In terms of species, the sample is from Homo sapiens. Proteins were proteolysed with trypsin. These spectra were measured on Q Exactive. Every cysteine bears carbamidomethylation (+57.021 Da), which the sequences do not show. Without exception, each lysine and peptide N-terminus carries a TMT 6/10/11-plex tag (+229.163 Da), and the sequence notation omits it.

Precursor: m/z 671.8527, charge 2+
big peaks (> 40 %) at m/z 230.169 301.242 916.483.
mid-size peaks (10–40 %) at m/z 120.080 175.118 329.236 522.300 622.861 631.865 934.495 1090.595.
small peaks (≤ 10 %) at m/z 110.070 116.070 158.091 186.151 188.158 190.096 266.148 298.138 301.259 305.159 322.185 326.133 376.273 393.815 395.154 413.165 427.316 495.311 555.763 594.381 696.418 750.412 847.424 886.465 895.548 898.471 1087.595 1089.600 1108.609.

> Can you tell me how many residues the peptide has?
Peptide length = 9 residues.

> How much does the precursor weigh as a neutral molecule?
1341.691 Da, obtained as 2 × (m/z − 1.00728).

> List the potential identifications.
1. VPS[Phospho]VESLFR	0.99

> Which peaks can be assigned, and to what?
cleaved tag	230.169
y8-H3PO4	916.483
a1	301.242
b1	329.236
y1	175.118
precursor-H3PO4 2+	622.861
y4	522.300
imm F	120.080
y2-NH3	305.159
y1-NH3	158.091
y6	750.412
y2	322.185
b3-H3PO4	495.311
b4-H3PO4	594.381

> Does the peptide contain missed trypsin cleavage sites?
None present.

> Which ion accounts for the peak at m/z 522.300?
It is y4 at m/z 522.300: the last 4 residues (SLFR), charge 1+.

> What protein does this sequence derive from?
Golgin subfamily A member 4 (GOLGA4, Q13439), residues 69 to 77.